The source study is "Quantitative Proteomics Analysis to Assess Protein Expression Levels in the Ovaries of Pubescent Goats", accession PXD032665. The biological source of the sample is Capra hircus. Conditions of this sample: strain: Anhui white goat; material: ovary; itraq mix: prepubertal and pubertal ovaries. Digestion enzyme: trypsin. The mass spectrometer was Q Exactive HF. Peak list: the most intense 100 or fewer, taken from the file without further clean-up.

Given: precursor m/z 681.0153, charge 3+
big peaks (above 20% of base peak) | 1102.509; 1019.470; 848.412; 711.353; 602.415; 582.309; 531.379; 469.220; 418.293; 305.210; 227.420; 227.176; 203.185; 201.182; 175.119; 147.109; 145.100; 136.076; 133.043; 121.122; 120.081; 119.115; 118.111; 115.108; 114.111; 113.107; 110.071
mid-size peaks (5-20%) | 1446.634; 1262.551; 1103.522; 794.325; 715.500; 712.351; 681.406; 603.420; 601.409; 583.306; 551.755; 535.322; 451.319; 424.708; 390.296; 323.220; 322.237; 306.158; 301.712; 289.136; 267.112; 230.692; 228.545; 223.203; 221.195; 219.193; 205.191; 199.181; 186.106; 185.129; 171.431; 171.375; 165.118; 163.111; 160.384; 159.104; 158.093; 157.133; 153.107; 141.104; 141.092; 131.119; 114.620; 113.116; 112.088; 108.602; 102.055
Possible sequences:
1. (itraq8)-ILALC(cam)M(ox)GNHELYMR | 99%
PTMs: an iTRAQ 8-plex tag on the N-terminus, carbamidomethylation on C5 and oxidation on M6; Monoisotopic mass: 2040.0262 Da; Share of listed intensity explained: 70%; Backbone bonds with an ion: 11 of 13; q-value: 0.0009; Order taken from the database: C5-M6, G7-N8
Peak identities: E immonium = 102.055, H immonium = 110.071, reporter = 113.107, reporter = 113.116, reporter = 114.111, reporter = 115.108, reporter = 118.111, reporter = 119.115, reporter = 121.122, C(cam) immonium = 133.043, Y immonium = 136.076, int. LA-28 = 157.133, y1-17 = 158.093, y1 = 175.119, int. LA = 185.129, y2-17 = 289.136, whole tag = 305.210, y2 = 306.158, a1 = 390.296, b1 = 418.293, y6^2 = 424.708, y3 = 469.220, b2 = 531.379, y4 = 582.309, b3 = 602.415, b3 M+1 = 603.420, y5 = 711.353, y5 M+1 = 712.351, b4 = 715.500, y6 = 848.412, y8 = 1019.470, y9-64 = 1102.509, y9-64 M+1 = 1103.522